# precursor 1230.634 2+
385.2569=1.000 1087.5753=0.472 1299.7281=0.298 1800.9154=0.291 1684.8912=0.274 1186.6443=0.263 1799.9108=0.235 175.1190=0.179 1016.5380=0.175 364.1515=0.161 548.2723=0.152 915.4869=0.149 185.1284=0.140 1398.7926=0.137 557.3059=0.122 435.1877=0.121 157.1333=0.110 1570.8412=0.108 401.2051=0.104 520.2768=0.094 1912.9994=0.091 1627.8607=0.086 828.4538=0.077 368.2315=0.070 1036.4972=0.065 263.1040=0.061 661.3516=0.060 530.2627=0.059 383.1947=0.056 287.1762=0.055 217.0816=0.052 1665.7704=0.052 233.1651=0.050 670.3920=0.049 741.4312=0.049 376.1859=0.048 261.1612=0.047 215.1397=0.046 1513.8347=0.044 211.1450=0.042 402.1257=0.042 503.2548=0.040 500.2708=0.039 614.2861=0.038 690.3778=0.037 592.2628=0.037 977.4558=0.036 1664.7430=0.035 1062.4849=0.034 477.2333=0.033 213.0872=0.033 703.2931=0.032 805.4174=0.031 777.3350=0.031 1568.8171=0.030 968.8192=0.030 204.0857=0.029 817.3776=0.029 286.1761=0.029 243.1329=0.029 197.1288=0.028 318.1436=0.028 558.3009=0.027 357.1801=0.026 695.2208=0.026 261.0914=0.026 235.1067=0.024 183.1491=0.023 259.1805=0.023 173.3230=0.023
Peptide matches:
#1 AITDFIDGGGN(deam)VLVATSSAIGDPIR 99%
Mods: deamidation on N11; Formula: C107H174N28O38; Calculated monoisotopic mass: 2459.2544 Da; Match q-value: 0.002
Peak assignments: {"157.1333": "a(2)", "175.1190": "y(1)", "183.1491": "int. PI-CO", "185.1284": "b(2)", "197.1288": "int. IT-H2O", "211.1450": "int. PI", "213.0872": "int. DP", "215.1397": "int. IT", "217.0816": "int. TD", "233.1651": "int. FI-CO", "235.1067": "int. DF-CO", "261.1612": "int. FI", "263.1040": "int. DF", "286.1761": "b(3)", "357.1801": "int. AIGD", "364.1515": "int. TDF", "368.2315": "y(3)-NH3", "376.1859": "int. DFI", "383.1947": "b(4)-H2O", "385.2569": "y(3)", "401.2051": "b(4)", "477.2333": "int. ITDF", "520.2768": "a(5)", "530.2627": "b(5)-H2O", "548.2723": "b(5)", "557.3059": "y(5)", "661.3516": "b(6)", "670.3920": "y(6)", "741.4312": "y(7)", "828.4538": "y(8)", "915.4869": "y(9)", "1016.5380": "y(10)", "1062.4849": "b(11)", "1087.5753": "y(11)", "1186.6443": "y(12)", "1299.7281": "y(13)", "1398.7926": "y(14)", "1513.8347": "y(15)", "1570.8412": "y(16)", "1627.8607": "y(17)", "1684.8912": "y(18)", "1799.9108": "y(19)", "1800.9154": "y(19) 13C", "1912.9994": "y(20)"}

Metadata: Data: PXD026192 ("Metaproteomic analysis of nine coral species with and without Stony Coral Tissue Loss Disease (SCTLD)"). Sample conditions: organism: Pseudodiploria clivosa; material: coral nubbin (tissue with skeleton). The proteins had been digested by trypsin. Acquired on Orbitrap Fusion Lumos.